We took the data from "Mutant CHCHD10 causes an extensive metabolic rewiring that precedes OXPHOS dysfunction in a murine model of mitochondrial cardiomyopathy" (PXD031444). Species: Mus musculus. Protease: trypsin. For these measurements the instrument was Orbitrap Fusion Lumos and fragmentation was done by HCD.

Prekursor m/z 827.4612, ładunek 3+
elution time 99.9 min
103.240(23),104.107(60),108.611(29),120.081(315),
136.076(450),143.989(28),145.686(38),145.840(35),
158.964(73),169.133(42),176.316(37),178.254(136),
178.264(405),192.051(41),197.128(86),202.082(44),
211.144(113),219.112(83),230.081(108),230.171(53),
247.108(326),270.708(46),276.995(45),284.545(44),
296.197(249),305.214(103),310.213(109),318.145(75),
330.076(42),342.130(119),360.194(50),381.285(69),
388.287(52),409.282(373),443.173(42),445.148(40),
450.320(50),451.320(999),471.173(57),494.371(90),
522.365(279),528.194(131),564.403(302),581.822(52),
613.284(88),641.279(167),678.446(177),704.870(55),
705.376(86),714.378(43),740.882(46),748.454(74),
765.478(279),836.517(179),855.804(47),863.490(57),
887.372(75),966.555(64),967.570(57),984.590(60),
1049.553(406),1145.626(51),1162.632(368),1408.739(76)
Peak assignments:
  451.320 y1
  564.403 y2
  678.446 y3
  765.478 y4
  836.517 y5
  211.144 b2
  310.213 b3
  409.282 b4
  522.365 b5
  748.454 b7
  863.490 b8
  1049.553 b10
  1162.632 b11
  966.555 y6-NH3
  1408.739 b13-H2O
  381.285 a4
  494.371 a5
  169.133 internal-PV-CO
  197.128 internal-PV
  202.082 internal-SN
  219.112 internal-AF
  296.197 internal-PVV
  342.130 internal-PED
  471.173 internal-PEDE
  528.194 internal-PEDEG
  641.279 internal-PEDEGI
  120.081 immonium F
  136.076 immonium Y
  305.214 cleaved tag
Candidates: {"IPVVLPEDEGIYTAFASNIK[TMTpro]": "99%"}
Chemical formula: C109[13C]7H183N23[15N]2O34; Precursor mass error: +3.3 ppm; Source protein: Titin (Ttn, A2ASS6); Protein positions: 1353-1372; Stretches of unproven order: I1-P2, P6-E7, E9-G10, Y12-F15